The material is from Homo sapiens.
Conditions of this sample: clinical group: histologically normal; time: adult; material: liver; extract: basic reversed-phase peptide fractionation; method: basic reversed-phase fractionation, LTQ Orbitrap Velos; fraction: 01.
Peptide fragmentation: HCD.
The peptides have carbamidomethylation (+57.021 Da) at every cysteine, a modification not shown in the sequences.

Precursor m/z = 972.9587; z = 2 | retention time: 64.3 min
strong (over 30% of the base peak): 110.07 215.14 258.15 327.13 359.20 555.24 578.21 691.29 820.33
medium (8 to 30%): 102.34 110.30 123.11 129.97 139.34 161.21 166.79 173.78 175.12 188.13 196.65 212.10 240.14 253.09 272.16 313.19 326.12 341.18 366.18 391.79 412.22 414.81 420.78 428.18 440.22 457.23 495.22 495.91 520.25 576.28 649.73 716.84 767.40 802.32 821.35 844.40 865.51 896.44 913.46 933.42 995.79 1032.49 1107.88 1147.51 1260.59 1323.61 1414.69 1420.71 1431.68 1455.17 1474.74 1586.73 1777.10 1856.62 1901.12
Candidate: SGLTPNDIDVIELHDCF (prob. 0.99)
Precursor error: +4.8 ppm
Explained intensity: 65%
Protein match: Sterol carrier protein 2 (SCP2, P22307)
Species: Homo sapiens
Neutral mass: 1943.903 Da
Order taken from the database: S1-L3, P5-D7, H14-D15, C16-F17
Identified fragments: 578.21 y4, 258.15 b3, 327.13 internal-PND, 359.20 b4, 555.24 internal-PNDID, 215.14 internal-LT, 691.29 y5, 820.33 y6, 110.07 Imm-H, 253.09 internal-HD, 933.42 y7, 1032.49 y8, 212.10 internal-PN, 1147.51 y9, 341.18 b4-H2O, 366.18 internal-LHD, 1586.73 y13, 440.22 internal-PNDI, 272.16 internal-GLT, 1260.59 y10, 495.22 internal-ELHD, 802.32 y6-H2O, 428.18 internal-TPND, 457.23 internal-DVIE, 326.12 y2, 240.14 b3-H2O, 844.40 y14^2